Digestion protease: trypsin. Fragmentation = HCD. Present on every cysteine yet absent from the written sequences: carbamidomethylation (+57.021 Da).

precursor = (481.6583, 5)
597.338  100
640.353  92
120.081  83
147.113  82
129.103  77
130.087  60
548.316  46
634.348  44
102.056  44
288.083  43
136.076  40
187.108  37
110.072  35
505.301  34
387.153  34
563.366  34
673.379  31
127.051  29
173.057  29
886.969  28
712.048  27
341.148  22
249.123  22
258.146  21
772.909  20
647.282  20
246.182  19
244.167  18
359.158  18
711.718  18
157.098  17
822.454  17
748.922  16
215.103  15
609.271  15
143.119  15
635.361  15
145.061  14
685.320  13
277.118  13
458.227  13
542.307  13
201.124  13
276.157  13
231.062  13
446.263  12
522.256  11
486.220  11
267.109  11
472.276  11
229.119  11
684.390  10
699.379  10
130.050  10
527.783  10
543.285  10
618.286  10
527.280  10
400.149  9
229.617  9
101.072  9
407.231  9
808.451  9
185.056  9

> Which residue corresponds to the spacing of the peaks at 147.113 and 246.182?
A gap of 99.069 fits valine (V), residue mass 99.068.

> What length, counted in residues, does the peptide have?
Length: 22 residues.

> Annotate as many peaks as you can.
147.11  y1+ +K
246.18  y2+ +V
563.37  y10++
472.28  y13+++ +SSD
505.30  y14+++ +V
548.32  y15+++ +E
597.34  y16+++ +F
640.35  y17+++ +E
673.38  y18+++ +V
711.72  y19+++ +D
157.10  b2+ +VG
387.15  b4+ +DD
486.22  b5+ +V
130.09  y1-NH3+
129.10  a2+
359.16  a4+
458.23  a5+
145.06  internal-GD-CO
173.06  internal-GD
187.11  internal-VS
201.12  internal-VE-CO
215.10  internal-DV
229.12  internal-VE
231.06  internal-DD
249.12  internal-EF-CO
277.12  internal-EF
288.08  internal-GDD
102.06  imm. E
120.08  imm. F
712.05  y19+++ isotope

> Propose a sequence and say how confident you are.
- VGDDVEFEVSSDRRTGKPIAVK - near certain
Further peaks fit a co-eluting peptide: ERMTELYDYPK [z=3] - y2+ 244.17, y3+ 407.23, y4+ 522.26, b5+ 647.28, y5+ 685.32